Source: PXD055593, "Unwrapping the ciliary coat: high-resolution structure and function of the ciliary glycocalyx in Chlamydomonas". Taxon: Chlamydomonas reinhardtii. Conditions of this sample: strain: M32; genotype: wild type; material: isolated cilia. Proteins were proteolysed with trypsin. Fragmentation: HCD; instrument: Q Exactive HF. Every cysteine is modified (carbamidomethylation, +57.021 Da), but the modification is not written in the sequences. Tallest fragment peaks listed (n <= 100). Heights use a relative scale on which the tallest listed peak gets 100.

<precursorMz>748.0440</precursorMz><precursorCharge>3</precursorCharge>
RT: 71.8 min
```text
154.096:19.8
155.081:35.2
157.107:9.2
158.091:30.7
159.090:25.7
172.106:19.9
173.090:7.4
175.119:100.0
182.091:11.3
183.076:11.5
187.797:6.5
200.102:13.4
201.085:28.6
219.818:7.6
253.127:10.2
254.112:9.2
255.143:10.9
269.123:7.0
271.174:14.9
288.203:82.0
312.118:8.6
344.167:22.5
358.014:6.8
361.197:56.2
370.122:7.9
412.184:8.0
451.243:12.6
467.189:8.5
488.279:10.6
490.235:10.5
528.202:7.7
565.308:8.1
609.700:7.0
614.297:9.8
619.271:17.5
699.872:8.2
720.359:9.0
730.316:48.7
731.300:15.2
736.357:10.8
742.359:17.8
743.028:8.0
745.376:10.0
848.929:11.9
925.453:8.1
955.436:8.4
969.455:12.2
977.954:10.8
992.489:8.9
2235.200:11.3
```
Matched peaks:
mz,ion
175.119,y(1)
288.203,y(2)
488.279,y(4)
745.376,y(6)
451.243,y(7)++
565.308,y(9)++
200.102,b(2)
977.954,b(17)++
157.107,y(1)-H2O
158.091,y(1)-NH3
271.174,y(2)-NH3
848.929,y(14)-NH3++
182.091,b(2)-H2O
183.076,b(2)-NH3
253.127,b(3)-H2O
254.112,b(3)-NH3
969.455,b(17)-NH3++
172.106,a(2)
742.359,parent-NH3+++
173.090,int(AE-CO)
201.085,int(AE)
Likeliest peptide: QAAEEAERVELDRQEAEIR
Estimated probability: 90%
Alternatives: n/a
Modified residues: none; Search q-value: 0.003; Organism: Chlamydomonas reinhardtii; Precursor neutral mass: 2241.110 Da; Residues the ladder does not order: Q1-A2, A3-E10, L11-D12, Q14-E15, A16-E17